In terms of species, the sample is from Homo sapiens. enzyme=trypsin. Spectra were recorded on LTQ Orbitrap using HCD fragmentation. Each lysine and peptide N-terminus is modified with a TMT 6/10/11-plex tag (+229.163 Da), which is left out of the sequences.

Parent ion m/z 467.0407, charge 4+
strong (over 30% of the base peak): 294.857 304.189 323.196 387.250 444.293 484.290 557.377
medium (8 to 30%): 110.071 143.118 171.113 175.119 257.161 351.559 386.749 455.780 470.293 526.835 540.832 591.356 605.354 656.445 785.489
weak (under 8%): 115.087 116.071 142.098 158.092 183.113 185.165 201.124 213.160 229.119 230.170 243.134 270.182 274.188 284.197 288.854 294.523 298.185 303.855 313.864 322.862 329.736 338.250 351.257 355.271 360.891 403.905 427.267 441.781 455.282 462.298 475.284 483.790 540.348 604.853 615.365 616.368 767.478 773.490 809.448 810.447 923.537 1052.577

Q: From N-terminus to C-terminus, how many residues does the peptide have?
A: The peptide has 13 residues.

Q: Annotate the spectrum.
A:
175.119,y1
274.188,y2
444.293,y4
557.377,y5
656.445,y6
785.489,y7
329.736,b2(2+)
773.490,b3
387.250,b3(2+)
455.780,b4(2+)
304.189,b4(3+)
484.290,b5(2+)
323.196,b5(3+)
540.832,b6(2+)
360.891,b6(3+)
605.354,b7(2+)
403.905,b7(3+)
158.092,y1-17
257.161,y2-17
427.267,y4-17
540.348,y5-17
767.478,y7-18
475.284,b5-18(2+)
143.118,int(GL-28)
171.113,int(GL)
185.165,int(VL-28)
201.124,int(EV-28)
213.160,int(VL)
229.119,int(EV)
243.134,int(LE)
270.182,int(VLG)
284.197,int(LGL)
110.071,immonium H
230.170,tag ion

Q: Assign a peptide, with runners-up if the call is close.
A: AKDHGLEVLGLVR, secure

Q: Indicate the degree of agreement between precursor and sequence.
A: Theory gives m/z 467.0398; the error is then +2.0 ppm.

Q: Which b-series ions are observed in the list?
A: b2, b3, b4, b5, b6 and b7.

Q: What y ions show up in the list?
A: y1, y2, y4, y5, y6 and y7.

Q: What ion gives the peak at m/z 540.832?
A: Ion: b6(2+). m/z: 540.832. Corresponds to the first 6 residues (AKDHGL), charge 2+.